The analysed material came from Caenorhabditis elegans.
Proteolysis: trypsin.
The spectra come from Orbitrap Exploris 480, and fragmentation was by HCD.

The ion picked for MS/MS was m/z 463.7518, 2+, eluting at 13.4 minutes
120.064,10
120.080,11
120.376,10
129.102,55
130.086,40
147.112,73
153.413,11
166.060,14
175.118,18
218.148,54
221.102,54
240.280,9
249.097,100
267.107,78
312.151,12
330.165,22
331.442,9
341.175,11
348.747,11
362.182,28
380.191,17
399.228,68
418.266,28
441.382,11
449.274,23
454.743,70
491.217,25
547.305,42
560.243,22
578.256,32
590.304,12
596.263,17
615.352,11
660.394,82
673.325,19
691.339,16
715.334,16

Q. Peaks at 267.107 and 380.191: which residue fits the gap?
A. The gap is 113.084, which matches leucine or isoleucine (L/I), residue mass 113.084.

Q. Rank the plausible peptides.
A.
* EHLESIAK, 0.99

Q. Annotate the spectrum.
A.
249.097 b2-H2O
660.394 y6
267.107 b2
147.112 y1
454.743 precursor-H2O++
399.228 y7++
129.102 y1-H2O
218.148 y2
547.305 y5
130.086 y1-NH3
578.256 b5-H2O
362.182 b3-H2O
418.266 y4
491.217 b4-H2O
330.165 int. LES
380.191 b3
596.263 b5
691.339 b6-H2O
312.151 int. LES-H2O

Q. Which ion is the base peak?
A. m/z 249.097 represents b2-H2O, namely the first 2 residues (EH), charge 1+ after loss of water.

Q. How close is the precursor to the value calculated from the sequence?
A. Computed m/z 463.7507, giving +2.3 ppm error.

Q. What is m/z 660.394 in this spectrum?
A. m/z 660.394 represents y6, namely the last 6 residues (LESIAK), charge 1+.